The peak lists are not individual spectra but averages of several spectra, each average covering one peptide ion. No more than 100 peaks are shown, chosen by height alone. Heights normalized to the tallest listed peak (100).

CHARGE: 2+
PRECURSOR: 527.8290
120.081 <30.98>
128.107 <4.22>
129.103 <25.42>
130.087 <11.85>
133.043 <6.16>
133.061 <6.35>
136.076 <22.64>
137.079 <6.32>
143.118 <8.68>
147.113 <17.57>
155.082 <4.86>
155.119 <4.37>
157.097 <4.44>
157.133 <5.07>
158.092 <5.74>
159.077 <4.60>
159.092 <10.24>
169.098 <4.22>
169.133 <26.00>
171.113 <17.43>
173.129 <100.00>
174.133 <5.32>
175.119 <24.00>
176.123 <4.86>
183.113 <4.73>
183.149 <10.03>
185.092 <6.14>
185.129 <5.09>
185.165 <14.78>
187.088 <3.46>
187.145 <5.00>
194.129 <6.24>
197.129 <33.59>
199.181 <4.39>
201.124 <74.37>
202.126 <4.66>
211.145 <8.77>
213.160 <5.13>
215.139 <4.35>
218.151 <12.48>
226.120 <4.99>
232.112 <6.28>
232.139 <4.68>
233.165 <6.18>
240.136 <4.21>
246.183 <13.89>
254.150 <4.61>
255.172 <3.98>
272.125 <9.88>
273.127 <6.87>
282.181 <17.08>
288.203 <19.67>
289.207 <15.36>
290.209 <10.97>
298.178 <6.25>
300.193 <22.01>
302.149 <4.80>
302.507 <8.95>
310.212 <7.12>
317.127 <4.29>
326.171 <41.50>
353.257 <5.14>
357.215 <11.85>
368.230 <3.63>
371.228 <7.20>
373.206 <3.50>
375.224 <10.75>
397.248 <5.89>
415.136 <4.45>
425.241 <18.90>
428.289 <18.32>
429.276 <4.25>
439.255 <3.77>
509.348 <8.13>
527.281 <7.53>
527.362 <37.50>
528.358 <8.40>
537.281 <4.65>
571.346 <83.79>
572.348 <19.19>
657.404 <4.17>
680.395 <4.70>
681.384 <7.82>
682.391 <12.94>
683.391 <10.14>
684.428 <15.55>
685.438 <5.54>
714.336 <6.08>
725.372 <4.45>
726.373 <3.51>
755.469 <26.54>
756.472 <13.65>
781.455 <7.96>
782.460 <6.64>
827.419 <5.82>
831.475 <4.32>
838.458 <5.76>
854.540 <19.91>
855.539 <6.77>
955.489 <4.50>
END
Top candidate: SLVAIPVEVK
Est. probability: 0.99
Intensity explained: 48%; Bond coverage: 7 of 9; Order not fixed by the main ion series: S1-L2, P6-V7
Explained peaks: 147.113 (y1+), 246.183 (y2+), 375.224 (y3+), 571.346 (y5+), 684.428 (y6+), 755.469 (y7+), 854.540 (y8+), 201.124 (b2+), 300.193 (b3+), 371.228 (b4+), 129.103 (y1-H2O+), 130.087 (y1-NH3+), 357.215 (y3-H2O+), 183.113 (b2-H2O+), 282.181 (b3-H2O+), 173.129 (a2+), 310.212 (int. IPV), 326.171 (int. PVE), 425.241 (int. PVEV), 439.255 (int. IPVE), 174.133 (a2+ 13C), 202.126 (b2+ 13C), 572.348 (y5+ 13C), 685.438 (y6+ 13C), 756.472 (y7+ 13C), 855.539 (y8+ 13C)

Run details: This one is from Escherichia coli. Peptides were fragmented with HCD.